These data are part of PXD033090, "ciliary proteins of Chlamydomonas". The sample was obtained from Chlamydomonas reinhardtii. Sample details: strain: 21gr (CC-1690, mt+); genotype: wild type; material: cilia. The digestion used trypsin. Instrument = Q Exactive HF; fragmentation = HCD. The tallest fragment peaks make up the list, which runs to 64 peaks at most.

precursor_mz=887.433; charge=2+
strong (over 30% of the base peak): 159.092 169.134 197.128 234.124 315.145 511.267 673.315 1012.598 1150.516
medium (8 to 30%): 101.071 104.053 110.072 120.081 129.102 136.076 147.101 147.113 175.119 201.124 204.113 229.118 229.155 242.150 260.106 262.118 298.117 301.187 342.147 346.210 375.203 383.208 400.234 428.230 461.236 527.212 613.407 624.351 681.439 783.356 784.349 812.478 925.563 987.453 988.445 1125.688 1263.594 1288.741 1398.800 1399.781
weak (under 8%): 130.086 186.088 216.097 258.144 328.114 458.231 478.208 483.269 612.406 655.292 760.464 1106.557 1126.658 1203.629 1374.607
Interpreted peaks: 147.113 y1, 346.210 y3, 461.236 y4, 673.315 y6, 987.453 y8, 1150.516 y9, 1263.594 y10, 197.128 b2, 383.208 b3, 511.267 b4, 624.351 b5, 129.102 y1-H2O, 130.086 y1-NH3, 258.144 y2-NH3, 783.356 y7-H2O, 784.349 y7-NH3, 169.134 a2, 483.269 a4, 242.150 internal QI, 315.145 internal WQ, 328.114 internal PDD, 428.230 internal WQI, 478.208 internal YWQ, 527.212 internal PDDAQ, 101.071 imm Q, 136.076 imm Y, 159.092 imm W
Likeliest peptide: PVWQIYWQPDDAQK [0.99]
Chemical formula: C84H116N20O23
Share of listed intensity explained: 55%
Cleavage: one end was not made by the enzyme
Order not shown by the fragments: P1-V2, W7-Q8, P9-D10, A12-Q13